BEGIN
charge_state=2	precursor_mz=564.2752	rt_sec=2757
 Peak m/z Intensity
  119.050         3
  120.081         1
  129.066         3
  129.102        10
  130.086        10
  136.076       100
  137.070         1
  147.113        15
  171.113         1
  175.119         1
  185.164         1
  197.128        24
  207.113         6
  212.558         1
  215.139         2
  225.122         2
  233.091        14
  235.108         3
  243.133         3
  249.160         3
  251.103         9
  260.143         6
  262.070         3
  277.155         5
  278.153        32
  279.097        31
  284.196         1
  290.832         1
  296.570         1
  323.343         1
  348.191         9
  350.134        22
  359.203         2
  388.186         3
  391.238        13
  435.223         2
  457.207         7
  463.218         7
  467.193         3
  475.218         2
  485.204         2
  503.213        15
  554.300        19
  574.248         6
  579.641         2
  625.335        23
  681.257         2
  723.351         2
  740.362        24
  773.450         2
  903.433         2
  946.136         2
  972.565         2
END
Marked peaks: {"147.113": "y1", "278.153": "y2", "391.238": "y3", "554.300": "y4", "625.335": "y5", "740.362": "y6", "903.433": "y7", "225.122": "b2", "388.186": "b3", "503.213": "b4", "574.248": "b5", "129.102": "y1-18", "130.086": "y1-17", "260.143": "y2-18", "207.113": "b2-18", "485.204": "b4-18", "197.128": "a2", "475.218": "a4", "235.108": "internal AY", "249.160": "internal IY-28", "251.103": "internal YD-28", "277.155": "internal IY", "279.097": "internal YD", "348.191": "internal AYI", "350.134": "internal YDA", "463.218": "internal IYDA", "136.076": "Imm-Y"}
Call: (-17.03)-QIYDAYIMK
Confidence: 99%
Not ruled out: nothing close
PTMs: cyclisation to pyroglutamate on the N-terminus
Calculated mass: 1126.5369 Da
Precursor error: -0.9 ppm
Matched intensity: 86%
Bond coverage: 7 of 8
Source protein: G protein-coupled receptor kinase 3 (GRK3, P35626)
Position in protein: 107-115
Species: Homo sapiens
Precursor neutral mass: 1126.536 Da

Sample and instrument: The material is from Homo sapiens. Proteolysis was carried out with trypsin. Peptides were fragmented with HCD.